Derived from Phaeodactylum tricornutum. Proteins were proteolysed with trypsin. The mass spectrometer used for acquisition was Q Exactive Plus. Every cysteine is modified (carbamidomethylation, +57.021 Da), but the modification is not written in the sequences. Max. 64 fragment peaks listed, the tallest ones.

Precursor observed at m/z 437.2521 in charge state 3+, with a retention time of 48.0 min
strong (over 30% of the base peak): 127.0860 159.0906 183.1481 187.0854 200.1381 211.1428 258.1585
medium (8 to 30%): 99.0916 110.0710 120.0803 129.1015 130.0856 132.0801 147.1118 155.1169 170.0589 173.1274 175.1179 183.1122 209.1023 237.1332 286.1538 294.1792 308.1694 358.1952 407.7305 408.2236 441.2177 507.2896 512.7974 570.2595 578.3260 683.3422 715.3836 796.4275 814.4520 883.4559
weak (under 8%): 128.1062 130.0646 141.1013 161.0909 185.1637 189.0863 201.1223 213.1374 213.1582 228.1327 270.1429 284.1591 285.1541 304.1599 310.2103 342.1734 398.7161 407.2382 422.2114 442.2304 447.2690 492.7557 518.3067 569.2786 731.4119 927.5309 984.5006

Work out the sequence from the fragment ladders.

The uncharged mass of the precursor at m/z 437.2521 (3+) is 1308.734 Da.

Stepping through the y ions from the C-terminus, beginning from water plus a proton (19.018):
y1 147.1118: +128.0940 = K
y2 294.1792: +147.0674 = F
y3 408.2236: +114.0444 = N
y4 507.2896: +99.0660 = V
y5 578.3260: +71.0364 = A
y6 715.3836: +137.0576 = H
y7 814.4520: +99.0684 = V
y8 927.5309: +113.0789 = L/I
Whole peptide (MH+) minus the last y ion: 382.21 = an unresolved gap

Reading, N- to C-terminus: (382.21 Da)LVHAVNFK (unresolved stretches are given as masses). L is written for L/I.

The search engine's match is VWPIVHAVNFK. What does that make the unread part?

382.21 = VWP (calculated 382.200)
Calculated mass 1308.734 Da; observed 1308.734 Da.

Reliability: 99%
Fragment assignments: H immonium (110.0710); F immonium (120.0803); y1-H2O (129.1015); y1-NH3 (130.0856); y1 (147.1118); W immonium (159.0906); a2 (258.1585); internal AVN (285.1541); b2 (286.1538); y2 (294.1792); internal VHA (308.1694); internal PIV (310.2103); y6++ (358.1952); internal VHAV (407.2382); y7++ (407.7305); y3 (408.2236); internal HAVN (422.2114); internal PIVH (447.2690); y4 (507.2896); y9++ (512.7974); internal PIVHA (518.3067); y5 (578.3260); y6 (715.3836); y7 (814.4520); y8 (927.5309)